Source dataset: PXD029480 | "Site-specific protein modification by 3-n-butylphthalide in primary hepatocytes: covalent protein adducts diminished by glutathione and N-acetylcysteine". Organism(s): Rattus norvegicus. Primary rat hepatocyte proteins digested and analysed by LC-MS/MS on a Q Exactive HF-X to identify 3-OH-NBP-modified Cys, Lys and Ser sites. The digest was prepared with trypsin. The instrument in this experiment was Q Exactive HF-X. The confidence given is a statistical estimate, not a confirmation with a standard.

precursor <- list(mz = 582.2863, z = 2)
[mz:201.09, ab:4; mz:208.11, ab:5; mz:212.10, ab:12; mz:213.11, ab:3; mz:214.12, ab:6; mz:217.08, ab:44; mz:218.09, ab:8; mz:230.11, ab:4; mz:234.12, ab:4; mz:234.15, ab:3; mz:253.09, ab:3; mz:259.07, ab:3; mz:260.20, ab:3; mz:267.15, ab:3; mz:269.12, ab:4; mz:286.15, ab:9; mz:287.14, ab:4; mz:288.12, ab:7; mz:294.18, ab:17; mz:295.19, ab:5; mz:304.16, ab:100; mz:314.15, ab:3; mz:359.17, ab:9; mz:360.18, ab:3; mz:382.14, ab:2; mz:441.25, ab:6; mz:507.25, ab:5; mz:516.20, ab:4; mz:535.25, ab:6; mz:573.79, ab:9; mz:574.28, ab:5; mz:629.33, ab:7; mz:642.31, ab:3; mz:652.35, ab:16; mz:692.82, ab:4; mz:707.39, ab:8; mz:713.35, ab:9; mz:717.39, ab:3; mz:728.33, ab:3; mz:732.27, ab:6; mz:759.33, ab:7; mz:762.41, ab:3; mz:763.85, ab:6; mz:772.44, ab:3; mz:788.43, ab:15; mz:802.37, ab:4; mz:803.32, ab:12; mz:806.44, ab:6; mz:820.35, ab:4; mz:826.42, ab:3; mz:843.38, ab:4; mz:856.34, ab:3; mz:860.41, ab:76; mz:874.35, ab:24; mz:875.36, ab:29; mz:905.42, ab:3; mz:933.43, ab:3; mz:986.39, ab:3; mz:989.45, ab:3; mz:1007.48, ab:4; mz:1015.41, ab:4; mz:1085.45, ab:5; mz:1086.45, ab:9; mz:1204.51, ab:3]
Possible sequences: not identified
Precursor neutral mass: 1162.558 Da